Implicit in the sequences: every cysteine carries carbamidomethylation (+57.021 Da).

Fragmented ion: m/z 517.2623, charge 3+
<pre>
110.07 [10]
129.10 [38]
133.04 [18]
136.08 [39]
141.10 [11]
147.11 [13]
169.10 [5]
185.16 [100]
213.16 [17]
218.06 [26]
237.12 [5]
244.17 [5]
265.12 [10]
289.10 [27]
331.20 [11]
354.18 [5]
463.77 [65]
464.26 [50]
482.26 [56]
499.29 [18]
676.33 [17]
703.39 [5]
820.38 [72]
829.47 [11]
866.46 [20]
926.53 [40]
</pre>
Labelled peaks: 147.11 y1 +K, 244.17 y2 +P, 829.47 y7, 926.53 y8 +P, 463.77 y8^2, 499.29 y9^2 +A, 218.06 b2 +CG, 289.10 b3 +A, 129.10 y1-H2O, 133.04 a1, 136.08 imm Y
Best hit: CGATYAPTELKNPK
Conf.: 0.99
Other contenders: none close
Calculated monoisotopic mass: 1548.7606 Da | Mass error: +2.9 ppm | Explained intensity: 43% | Cleavages seen: 7 of 13 | From protein: Methionine--tRNA ligase (metG, Q88NV7) | Protein positions: 161-174 | Species: Pseudomonas putida | Measured neutral mass: 1548.765 Da

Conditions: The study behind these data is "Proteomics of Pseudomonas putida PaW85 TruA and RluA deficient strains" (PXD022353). Species of origin: Pseudomonas putida KT2440. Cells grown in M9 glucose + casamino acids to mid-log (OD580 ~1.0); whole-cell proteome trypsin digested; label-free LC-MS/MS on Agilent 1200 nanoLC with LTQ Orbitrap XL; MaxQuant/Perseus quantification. Proteolysis: trypsin. MS used: LTQ Orbitrap XL.